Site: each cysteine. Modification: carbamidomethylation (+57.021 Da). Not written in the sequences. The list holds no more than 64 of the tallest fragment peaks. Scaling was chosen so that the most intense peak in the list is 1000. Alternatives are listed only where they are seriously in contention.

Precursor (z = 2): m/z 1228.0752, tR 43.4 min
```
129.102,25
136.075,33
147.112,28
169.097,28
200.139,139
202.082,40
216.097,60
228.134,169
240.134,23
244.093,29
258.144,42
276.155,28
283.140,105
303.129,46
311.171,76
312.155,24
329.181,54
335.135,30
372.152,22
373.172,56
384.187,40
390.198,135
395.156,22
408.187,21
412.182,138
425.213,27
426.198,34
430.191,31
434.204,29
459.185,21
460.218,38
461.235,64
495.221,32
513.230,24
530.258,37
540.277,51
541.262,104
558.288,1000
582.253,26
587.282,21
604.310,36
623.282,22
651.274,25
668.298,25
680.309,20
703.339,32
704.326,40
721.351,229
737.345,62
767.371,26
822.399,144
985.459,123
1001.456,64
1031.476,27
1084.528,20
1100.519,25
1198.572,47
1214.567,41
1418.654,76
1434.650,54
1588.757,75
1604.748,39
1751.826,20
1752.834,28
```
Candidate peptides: no reliable match
Observed mass: 2454.136 Da

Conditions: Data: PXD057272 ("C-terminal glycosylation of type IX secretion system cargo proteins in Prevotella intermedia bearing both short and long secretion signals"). Biological source: Prevotella intermedia ATCC 25611 = DSM 20706. Sample conditions: strain: ATCC 25611; medium: brain-heart infusion and tryptic soy broth with hemin, vitamin K and cysteine; time: 24 h growth. Cleavage enzyme: trypsin. Instrument | Orbitrap Fusion Lumos.